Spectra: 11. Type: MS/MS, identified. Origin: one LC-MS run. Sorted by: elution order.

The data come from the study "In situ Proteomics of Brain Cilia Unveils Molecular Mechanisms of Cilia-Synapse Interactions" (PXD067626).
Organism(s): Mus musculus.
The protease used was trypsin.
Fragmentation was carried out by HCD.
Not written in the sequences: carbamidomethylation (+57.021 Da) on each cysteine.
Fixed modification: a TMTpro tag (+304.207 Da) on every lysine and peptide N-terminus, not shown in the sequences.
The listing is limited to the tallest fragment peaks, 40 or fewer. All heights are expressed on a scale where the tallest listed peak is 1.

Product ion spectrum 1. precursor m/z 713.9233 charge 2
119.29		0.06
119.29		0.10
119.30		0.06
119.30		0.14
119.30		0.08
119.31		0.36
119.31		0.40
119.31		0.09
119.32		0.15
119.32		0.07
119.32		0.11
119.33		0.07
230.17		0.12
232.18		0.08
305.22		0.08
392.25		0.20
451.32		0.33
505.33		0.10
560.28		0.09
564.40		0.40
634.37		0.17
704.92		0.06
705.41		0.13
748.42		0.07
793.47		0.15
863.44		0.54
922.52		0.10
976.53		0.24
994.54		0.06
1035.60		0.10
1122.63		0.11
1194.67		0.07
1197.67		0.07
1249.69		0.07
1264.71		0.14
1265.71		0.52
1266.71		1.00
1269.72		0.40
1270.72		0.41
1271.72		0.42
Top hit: VTENDLK
Confidence: strong, 85%
Lower-ranked matches: SEIDNLK - very weak, 10%
More than one sequence is compatible with the scan.
Precursor mass error: -0.3 ppm; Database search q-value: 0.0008; Source protein: Predicted gene 5591 (Gm5591, Q8CDK1); Order taken from the database: V1-T2
Explained peaks (first sequence):
863.44 b_5
564.40 y_2
451.32 y_1
976.53 b_6
634.37 b_3
793.47 y_4
705.41 precursor-NH3²⁺
505.33 b_2
922.52 y_5
305.22 intact tag
748.42 b_4
704.92 precursor-H2O²⁺

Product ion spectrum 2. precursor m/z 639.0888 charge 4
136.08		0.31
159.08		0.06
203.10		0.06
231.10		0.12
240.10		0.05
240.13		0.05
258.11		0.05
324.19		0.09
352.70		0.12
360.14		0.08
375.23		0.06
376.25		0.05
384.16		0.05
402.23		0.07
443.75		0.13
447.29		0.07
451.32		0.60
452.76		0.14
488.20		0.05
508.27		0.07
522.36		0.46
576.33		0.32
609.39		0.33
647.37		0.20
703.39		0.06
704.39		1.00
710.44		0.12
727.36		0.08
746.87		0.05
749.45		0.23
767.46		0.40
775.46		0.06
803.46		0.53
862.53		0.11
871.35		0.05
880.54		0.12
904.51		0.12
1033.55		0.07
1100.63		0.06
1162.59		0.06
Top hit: AAEAGVTEEQYGYLGTSAK
Confidence: very strong, 99%
Precursor mass error: +0.2 ppm; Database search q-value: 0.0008; Source protein: Microtubule-associated protein 1B (Map1b, P14873); Order taken from the database: Q10-Y11, G12-Y13
Explained peaks:
704.39 b_5
451.32 y_1
803.46 b_6
522.36 y_2
767.46 y_5
609.39 y_3
576.33 b_3
136.08 immonium Y
749.45 y_5-H2O
647.37 b_4
231.10 internal TE
710.44 y_4
904.51 b_7
880.54 y_6
862.53 y_6-H2O
360.14 internal TEE
447.29 b_2
1033.55 b_8
775.46 a_6
203.10 internal TE-CO
159.08 internal GT
375.23 y_5-H2O²⁺
1100.63 y_8
1162.59 b_9
258.11 internal EQ
240.10 internal EQ-H2O
384.16 internal YGY
376.25 b_1
488.20 internal TEEQ

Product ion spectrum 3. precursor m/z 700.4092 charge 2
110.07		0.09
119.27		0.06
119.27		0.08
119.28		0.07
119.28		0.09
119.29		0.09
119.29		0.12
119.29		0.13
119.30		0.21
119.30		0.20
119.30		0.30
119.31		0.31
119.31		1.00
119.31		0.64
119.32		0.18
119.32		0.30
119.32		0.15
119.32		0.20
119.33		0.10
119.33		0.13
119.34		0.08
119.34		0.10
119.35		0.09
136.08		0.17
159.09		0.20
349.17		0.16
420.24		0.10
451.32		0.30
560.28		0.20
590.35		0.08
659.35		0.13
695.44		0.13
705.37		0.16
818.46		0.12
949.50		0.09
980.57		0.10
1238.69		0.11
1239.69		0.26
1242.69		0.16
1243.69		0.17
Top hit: DAVDLMK
Confidence: strong, 90%
Precursor mass error: +0.0 ppm; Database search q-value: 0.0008; Source protein: Serine hydrolase BPHL (Bphl, Q8R164); Order taken from the database: A2-V3
Explained peaks:
451.32 y_1
705.37 b_4
695.44 y_3
818.46 b_5
980.57 y_6
420.24 b_1
949.50 b_6
590.35 b_3

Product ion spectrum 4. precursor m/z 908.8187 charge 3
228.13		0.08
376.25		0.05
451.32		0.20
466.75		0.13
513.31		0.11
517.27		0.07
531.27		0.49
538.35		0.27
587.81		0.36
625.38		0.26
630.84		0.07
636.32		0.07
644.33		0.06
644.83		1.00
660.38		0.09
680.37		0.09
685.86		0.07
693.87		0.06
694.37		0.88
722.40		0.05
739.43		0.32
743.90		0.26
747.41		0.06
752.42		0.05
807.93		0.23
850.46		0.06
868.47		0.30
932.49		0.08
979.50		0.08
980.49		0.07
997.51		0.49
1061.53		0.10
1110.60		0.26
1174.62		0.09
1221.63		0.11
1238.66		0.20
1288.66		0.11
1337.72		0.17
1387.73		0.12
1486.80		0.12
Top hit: AHFSGQELNVVQIEENSSK
Confidence: very strong, 99%
Precursor mass error: -1.2 ppm; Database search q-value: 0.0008; Source protein: EH domain-binding protein 1 (Ehbp1, Q69ZW3); Order taken from the database: G5-Q6
Explained peaks:
644.83 b_9²⁺
694.37 b_10²⁺
531.27 b_7²⁺
997.51 y_6
587.81 b_8²⁺
739.43 y_4
868.47 y_5
538.35 y_2
625.38 y_3
743.90 b_11²⁺
1110.60 y_7
807.93 b_12²⁺
451.32 y_1
1238.66 y_8
1337.72 y_9
466.75 b_6²⁺
1486.80 b_11
1387.73 b_10
1221.63 y_8-NH3
513.31 b_2
1288.66 b_9
1061.53 b_7
1174.62 b_8
660.38 b_3
932.49 b_6
979.50 y_6-H2O
228.13 internal LN
685.86 b_10-NH3²⁺
636.32 b_9-NH3²⁺
980.49 y_6-NH3
850.46 y_5-H2O
747.41 b_4
722.40 y_4-NH3
376.25 b_1

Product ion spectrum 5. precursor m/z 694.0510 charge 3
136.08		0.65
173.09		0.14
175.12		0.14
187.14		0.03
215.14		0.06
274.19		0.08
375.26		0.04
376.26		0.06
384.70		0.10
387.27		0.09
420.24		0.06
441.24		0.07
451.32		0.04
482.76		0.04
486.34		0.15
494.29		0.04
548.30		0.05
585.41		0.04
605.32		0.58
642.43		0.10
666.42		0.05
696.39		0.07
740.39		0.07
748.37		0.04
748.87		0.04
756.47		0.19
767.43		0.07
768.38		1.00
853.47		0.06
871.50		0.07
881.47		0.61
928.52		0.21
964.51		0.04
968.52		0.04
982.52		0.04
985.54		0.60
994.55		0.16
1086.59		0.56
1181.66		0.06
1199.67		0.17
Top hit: DGQYLLTGGDNGVVIVR
Confidence: very strong, 99%
Precursor mass error: +1.3 ppm; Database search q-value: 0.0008; Source protein: Lipopolysaccharide-responsive and beige-like anchor protein (Lrba, Q9ESE1); Order taken from the database: G2-Q3
Explained peaks:
768.38 b_4
136.08 immonium Y
881.47 b_5
985.54 y_10
605.32 b_3
1086.59 y_11
928.52 y_9
756.47 y_7
1199.67 y_12
994.55 b_6
486.34 y_4
175.12 y_1
642.43 y_6
387.27 y_3
274.19 y_2
871.50 y_8
740.39 a_4
853.47 a_5
215.14 internal LT
1181.66 y_12-H2O
420.24 b_1
968.52 y_10-NH3
585.41 y_5
187.14 internal LT-CO

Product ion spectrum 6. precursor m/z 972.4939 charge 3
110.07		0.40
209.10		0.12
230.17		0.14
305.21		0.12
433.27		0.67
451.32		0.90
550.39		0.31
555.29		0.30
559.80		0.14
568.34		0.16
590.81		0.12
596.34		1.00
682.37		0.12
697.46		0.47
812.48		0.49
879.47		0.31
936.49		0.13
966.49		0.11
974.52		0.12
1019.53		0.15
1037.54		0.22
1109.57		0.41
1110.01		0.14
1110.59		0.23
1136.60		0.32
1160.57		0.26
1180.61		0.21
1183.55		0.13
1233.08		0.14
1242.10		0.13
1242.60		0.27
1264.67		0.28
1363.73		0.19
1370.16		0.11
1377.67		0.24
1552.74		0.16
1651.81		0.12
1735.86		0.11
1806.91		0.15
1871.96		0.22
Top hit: QYPWGTVQVENEAHCDFVK
Confidence: very strong, 99%
Precursor mass error: +1.0 ppm; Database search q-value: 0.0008; Source protein: Septin-6 (Septin6, Q9R1T4); Order taken from the database: P3-W4, E10-E12, H14-C15
Explained peaks:
596.34 b_2
451.32 y_1
433.27 b_1
812.48 y_4
697.46 y_3
1109.57 y_6
110.07 immonium H
1136.60 b_7
879.47 b_4
550.39 y_2
555.29 y_6²⁺
1264.67 b_8
1242.60 y_18²⁺+i
1160.57 y_17²⁺
1037.54 b_6
1180.61 y_7
1363.73 b_9
1552.74 y_10
568.34 a_2
1806.91 b_13
1019.53 b_6-H2O
1233.08 b_18²⁺
1110.01 b_16²⁺
1242.10 y_18²⁺
1183.55 b_17²⁺
936.49 b_5
1651.81 y_11
590.81 y_7²⁺
209.10 internal AH
305.21 intact tag
966.49 precursor-H2O³⁺
1735.86 b_12

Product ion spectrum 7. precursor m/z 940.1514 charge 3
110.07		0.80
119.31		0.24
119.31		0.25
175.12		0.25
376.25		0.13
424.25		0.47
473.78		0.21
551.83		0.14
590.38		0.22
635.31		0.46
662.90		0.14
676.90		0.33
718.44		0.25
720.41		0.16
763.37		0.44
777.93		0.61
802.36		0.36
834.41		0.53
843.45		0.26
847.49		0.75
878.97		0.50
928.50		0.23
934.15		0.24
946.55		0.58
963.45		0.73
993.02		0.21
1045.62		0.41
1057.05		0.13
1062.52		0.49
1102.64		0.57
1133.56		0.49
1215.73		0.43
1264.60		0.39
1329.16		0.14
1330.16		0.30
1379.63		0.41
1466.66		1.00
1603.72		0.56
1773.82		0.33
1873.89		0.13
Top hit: ATLQEVVGLHSDMAVEAGAPYAER
Confidence: very strong, 99%
Precursor mass error: +1.1 ppm; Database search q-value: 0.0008; Source protein: Immunoglobulin superfamily member 8 (Igsf8, A0A0R4J117); Order taken from the database: T2-L3, P20-E23
Explained peaks:
1466.66 y_14
110.07 immonium H
847.49 b_5
963.45 y_9
777.93 b_12²⁺
946.55 b_6
1102.64 b_8
1603.72 y_15
834.41 y_8
878.97 b_14²⁺
1062.52 y_10
1133.56 y_11
635.31 y_5
763.37 y_7
1215.73 b_9
1379.63 y_13
1045.62 b_7
1264.60 y_12
802.36 y_15²⁺
1773.82 y_17
676.90 b_10²⁺
843.45 b_13²⁺
718.44 b_4
175.12 y_1
934.15 precursor-H2O³⁺
928.50 b_15²⁺
590.38 b_3
993.02 b_16²⁺
720.41 b_11²⁺
1057.05 b_18²⁺
376.25 b_1

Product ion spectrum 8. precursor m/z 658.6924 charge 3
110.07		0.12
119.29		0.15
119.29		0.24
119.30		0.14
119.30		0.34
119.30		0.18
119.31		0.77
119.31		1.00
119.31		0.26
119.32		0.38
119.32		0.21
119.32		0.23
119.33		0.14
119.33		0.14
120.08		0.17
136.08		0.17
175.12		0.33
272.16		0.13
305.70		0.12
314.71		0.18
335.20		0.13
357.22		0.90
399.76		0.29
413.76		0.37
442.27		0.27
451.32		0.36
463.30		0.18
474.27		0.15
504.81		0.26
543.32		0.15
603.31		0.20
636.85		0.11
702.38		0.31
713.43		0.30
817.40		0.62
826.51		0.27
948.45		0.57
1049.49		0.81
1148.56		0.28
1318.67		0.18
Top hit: HTLGLVTMDVELADR
Confidence: very strong, 99%
Precursor mass error: -1.2 ppm; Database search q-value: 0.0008; Source protein: Anaphase-promoting complex subunit 2 (Anapc2, Q8BZQ7); Order taken from the database: L12-D14
Explained peaks:
357.22 b_4²⁺
1049.49 y_9
817.40 y_7
948.45 y_8
413.76 b_5²⁺
175.12 y_1
702.38 y_6
713.43 b_4
1148.56 y_10
826.51 b_5
442.27 b_1
504.81 b_7-H2O²⁺
603.31 y_5
1318.67 y_12
463.30 b_6²⁺
474.27 y_4
543.32 b_2
272.16 b_2²⁺
110.07 immonium H
636.85 b_9²⁺

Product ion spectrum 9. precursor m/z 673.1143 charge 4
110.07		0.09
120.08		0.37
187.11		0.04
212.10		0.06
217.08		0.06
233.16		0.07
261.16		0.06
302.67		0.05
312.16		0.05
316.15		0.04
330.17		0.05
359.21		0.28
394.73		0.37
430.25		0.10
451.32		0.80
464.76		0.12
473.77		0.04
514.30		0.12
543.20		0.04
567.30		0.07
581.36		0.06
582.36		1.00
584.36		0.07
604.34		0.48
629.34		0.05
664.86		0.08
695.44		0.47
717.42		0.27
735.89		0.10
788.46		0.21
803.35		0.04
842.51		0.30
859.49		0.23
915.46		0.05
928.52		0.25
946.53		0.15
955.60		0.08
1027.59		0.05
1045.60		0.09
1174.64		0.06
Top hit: NGQLAASVETAGDSELFLMK
Confidence: very strong, 99%
Precursor mass error: -0.3 ppm; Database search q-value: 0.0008; Source protein: Fascin (Fscn1, Q61553); Order taken from the database: N1-Q3, T10-E15
Explained peaks:
582.36 y_2
451.32 y_1
604.34 b_3
695.44 y_3
120.08 immonium F
842.51 y_4
717.42 b_4
928.52 b_7-H2O
859.49 b_6
788.46 b_5
946.53 b_7
1045.60 b_8
955.60 y_5
233.16 internal LF-CO
1174.64 b_9
261.16 internal LF
217.08 internal SE
1027.59 b_8-H2O
330.17 internal VET
312.16 internal VET-H2O
187.11 internal SV
316.15 internal SVE

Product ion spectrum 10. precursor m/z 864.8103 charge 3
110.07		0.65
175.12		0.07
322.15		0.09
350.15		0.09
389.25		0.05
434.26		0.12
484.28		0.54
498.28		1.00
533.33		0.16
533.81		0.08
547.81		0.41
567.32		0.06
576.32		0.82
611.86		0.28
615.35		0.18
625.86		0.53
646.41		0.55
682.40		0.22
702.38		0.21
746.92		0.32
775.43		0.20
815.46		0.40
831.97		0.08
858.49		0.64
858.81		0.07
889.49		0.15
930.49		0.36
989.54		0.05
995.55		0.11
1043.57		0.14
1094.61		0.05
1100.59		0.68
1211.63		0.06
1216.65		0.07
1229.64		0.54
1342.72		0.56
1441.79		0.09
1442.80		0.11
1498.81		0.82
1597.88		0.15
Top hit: EVLPDHVGVLEGIDLSPEITR
Confidence: very strong, 99%
Precursor mass error: -1.6 ppm; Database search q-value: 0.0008; Source protein: EPM2A-interacting protein 1 (Epm2aip1, Q8VEH5); Order taken from the database: P4-D5, P17-E18, I19-T20
Explained peaks:
498.28 b_6²⁺
576.32 b_8²⁺
1498.81 y_14
1100.59 y_10
110.07 immonium H
858.49 b_5
1342.72 y_12
646.41 b_3
1229.64 y_11
625.86 b_9²⁺
547.81 b_7²⁺
815.46 y_7
930.49 y_8
746.92 b_11²⁺
682.40 b_10²⁺
702.38 y_6
775.43 b_12²⁺
615.35 y_5
533.33 b_2
1597.88 y_15
889.49 b_14²⁺
1043.57 y_9
434.26 b_1
995.55 b_6
1442.80 y_13+i
1441.79 y_13
350.15 internal PDH
831.97 b_13²⁺
858.81 precursor-H2O³⁺
175.12 y_1
1211.63 y_11-H2O
567.32 b_8-H2O²⁺
989.54 b_16²⁺
389.25 y_3
1094.61 b_7

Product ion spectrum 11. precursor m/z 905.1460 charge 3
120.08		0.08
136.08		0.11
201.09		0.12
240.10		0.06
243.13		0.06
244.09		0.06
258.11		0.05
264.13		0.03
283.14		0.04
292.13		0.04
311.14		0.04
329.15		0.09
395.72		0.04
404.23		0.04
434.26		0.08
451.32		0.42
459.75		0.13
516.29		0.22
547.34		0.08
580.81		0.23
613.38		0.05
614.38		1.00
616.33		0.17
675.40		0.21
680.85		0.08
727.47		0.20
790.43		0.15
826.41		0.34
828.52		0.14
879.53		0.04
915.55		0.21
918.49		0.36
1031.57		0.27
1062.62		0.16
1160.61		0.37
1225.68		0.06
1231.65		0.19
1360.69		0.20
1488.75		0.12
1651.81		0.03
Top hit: ELQDQLEAEQYFSTLYK
Confidence: very strong, 99%
Precursor mass error: +0.7 ppm; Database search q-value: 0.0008; Order taken from the database: none
Explained peaks:
614.38 y_2
451.32 y_1
1160.61 b_7
918.49 b_5
1031.57 b_6
915.55 y_5
675.40 b_3
727.47 y_3
1360.69 b_9
1231.65 b_8
1062.62 y_6
790.43 b_4
828.52 y_4
1488.75 b_10
201.09 internal EA
136.08 immonium Y
329.15 internal AEQ
547.34 b_2
120.08 immonium F
434.26 b_1
243.13 internal LE
1225.68 y_7
240.10 internal EQ-H2O
244.09 internal QD
258.11 internal EQ
292.13 internal QY
311.14 internal YF
283.14 internal YF-CO
264.13 internal QY-CO
1651.81 b_11